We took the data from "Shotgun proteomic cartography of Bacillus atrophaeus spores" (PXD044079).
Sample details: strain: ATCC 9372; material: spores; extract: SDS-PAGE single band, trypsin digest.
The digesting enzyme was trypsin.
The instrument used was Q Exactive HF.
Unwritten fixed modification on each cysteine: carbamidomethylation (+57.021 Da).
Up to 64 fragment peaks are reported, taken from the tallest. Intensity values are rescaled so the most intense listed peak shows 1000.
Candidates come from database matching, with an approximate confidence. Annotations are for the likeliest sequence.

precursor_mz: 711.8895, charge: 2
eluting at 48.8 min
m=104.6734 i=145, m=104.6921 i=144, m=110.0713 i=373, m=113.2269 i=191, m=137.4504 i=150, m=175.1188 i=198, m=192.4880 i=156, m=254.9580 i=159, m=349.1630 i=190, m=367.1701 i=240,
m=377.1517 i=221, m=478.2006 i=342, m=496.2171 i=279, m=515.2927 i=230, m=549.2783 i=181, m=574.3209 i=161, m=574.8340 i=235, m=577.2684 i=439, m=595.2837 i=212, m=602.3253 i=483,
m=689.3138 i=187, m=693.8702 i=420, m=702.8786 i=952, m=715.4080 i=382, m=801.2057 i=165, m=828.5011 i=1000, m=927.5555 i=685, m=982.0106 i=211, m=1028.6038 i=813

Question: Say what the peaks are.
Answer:
m/z 175.1188: y1
m/z 515.2927: y5
m/z 602.3253: y6
m/z 715.4080: y7
m/z 828.5011: y8
m/z 927.5555: y9
m/z 1028.6038: y10
m/z 496.2171: b5
m/z 595.2837: b6
m/z 377.1517: b4-18
m/z 478.2006: b5-18
m/z 577.2684: b6-18
m/z 702.8786: prec-18^2+
m/z 367.1701: internal AGHT
m/z 110.0713: imm H

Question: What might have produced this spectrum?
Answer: EAGHTVIISGPVSR 0.99

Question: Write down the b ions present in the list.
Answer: b5 and b6.